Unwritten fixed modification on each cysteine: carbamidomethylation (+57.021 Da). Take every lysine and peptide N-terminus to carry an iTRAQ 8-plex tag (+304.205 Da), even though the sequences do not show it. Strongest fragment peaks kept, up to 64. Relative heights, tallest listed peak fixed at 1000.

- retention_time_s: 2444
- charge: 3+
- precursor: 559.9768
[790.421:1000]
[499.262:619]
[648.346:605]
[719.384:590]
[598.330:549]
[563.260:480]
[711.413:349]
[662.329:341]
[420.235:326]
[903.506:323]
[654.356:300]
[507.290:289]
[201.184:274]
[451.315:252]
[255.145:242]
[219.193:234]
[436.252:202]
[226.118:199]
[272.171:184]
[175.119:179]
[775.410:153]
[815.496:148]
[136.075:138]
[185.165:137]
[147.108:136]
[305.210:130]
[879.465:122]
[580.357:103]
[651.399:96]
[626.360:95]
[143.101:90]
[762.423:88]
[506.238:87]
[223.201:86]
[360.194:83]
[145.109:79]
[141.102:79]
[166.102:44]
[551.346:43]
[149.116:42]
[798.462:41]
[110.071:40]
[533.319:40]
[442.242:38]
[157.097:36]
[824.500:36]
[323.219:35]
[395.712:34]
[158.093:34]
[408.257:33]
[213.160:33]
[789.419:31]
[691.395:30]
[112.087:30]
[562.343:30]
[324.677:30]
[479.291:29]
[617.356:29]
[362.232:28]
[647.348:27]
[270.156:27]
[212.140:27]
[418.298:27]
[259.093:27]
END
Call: DLDAAILVGSM[+15.9949]PR (firm)
Modified residues: oxidation on M11; Intensity explained: 65%; Cleavages seen: 11 of 12; Order taken from the database: S10-M11
Ion assignments:
112.087	imm. R-NH3
157.097	internal-VG
158.093	y1-NH3
175.119	y1
185.165	internal-LV-CO
213.160	internal-LV
255.145	y2-NH3
272.171	y2
305.210	cleaved tag
420.235	b1
442.242	y4-CH4SO
499.262	y5-CH4SO
506.238	y4
533.319	b2
563.260	y5
598.330	y6-CH4SO
648.346	b3
662.329	y6
691.395	a4
711.413	y7-CH4SO
719.384	b4
762.423	a5
775.410	y7
790.421	b5
824.500	y8-CH4SO
903.506	b6

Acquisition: The digest was prepared with trypsin. The instrument used was Q Exactive.